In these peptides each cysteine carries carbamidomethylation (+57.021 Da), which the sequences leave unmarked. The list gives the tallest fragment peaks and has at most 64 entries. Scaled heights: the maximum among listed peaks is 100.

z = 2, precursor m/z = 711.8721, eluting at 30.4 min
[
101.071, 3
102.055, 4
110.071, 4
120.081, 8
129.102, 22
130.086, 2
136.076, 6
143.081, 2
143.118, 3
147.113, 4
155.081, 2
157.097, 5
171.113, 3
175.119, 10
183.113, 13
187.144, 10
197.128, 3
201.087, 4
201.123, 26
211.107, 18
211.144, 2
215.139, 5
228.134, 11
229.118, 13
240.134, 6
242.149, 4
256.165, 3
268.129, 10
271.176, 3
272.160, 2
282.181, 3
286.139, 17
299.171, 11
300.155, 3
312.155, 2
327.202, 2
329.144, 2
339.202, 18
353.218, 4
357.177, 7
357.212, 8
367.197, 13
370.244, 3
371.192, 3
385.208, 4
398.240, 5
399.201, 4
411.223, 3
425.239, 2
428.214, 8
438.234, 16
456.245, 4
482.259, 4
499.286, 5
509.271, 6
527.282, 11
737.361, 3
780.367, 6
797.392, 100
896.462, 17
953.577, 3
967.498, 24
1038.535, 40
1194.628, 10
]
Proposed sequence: EVGVAAVPGSSFFR
Confidence: 99%
Mods: none
Theoretical neutral mass: 1421.7303 Da
Error: -0.5 ppm
Matched intensity: 80%
Bond coverage: 7 of 13
Precursor neutral mass: 1421.730 Da
Residues whose order the peaks leave open: E1-V2, P8-F13
Assignments:
[
101.071, 3 "unknown"
102.055, 4 "a1"
110.071, 4 "unknown"
120.081, 8 "imm. F"
129.102, 22 "internal-VG-CO"
130.086, 2 "unknown"
136.076, 6 "unknown"
143.081, 2 "internal-AA"
143.118, 3 "internal-VA-CO"
147.113, 4 "unknown"
155.081, 2 "internal-PG"
157.097, 5 "internal-VG"
171.113, 3 "internal-VA"
175.119, 10 "y1"
183.113, 13 "unknown"
187.144, 10 "unknown"
197.128, 3 "internal-VP"
201.087, 4 "unknown"
201.123, 26 "a2"
211.107, 18 "b2-H2O"
211.144, 2 "unknown"
215.139, 5 "unknown"
228.134, 11 "internal-GVA"
229.118, 13 "b2"
240.134, 6 "unknown"
242.149, 4 "internal-VAA"
256.165, 3 "internal-VGV"
268.129, 10 "b3-H2O"
271.176, 3 "unknown"
272.160, 2 "unknown"
282.181, 3 "unknown"
286.139, 17 "b3"
299.171, 11 "internal-GVAA"
300.155, 3 "unknown"
312.155, 2 "unknown"
327.202, 2 "internal-VGVA"
329.144, 2 "internal-PGSS"
339.202, 18 "internal-AAVP"
353.218, 4 "unknown"
357.177, 7 "unknown"
357.212, 8 "a4"
367.197, 13 "b4-H2O"
370.244, 3 "unknown"
371.192, 3 "unknown"
385.208, 4 "b4"
398.240, 5 "unknown"
399.201, 4 "y7²⁺"
411.223, 3 "unknown"
425.239, 2 "unknown"
428.214, 8 "unknown"
438.234, 16 "b5-H2O"
456.245, 4 "b5"
482.259, 4 "unknown"
499.286, 5 "a6"
509.271, 6 "b6-H2O"
527.282, 11 "b6"
737.361, 3 "unknown"
780.367, 6 "y7-NH3"
797.392, 100 "y7"
896.462, 17 "y8"
953.577, 3 "unknown"
967.498, 24 "y9"
1038.535, 40 "y10"
1194.628, 10 "y12"
]

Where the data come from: Sample details: organism: SEM1b microbial consortium (Ruminiclostridium thermocellum, Coprothermobacter proteolyticus, Methanothermobacter thermautotrophicus and others); material: cells from culture; medium: spruce cellulose medium; time: 18 h. Digestion of the proteins employed trypsin. Spectra were recorded on Q Exactive using HCD fragmentation.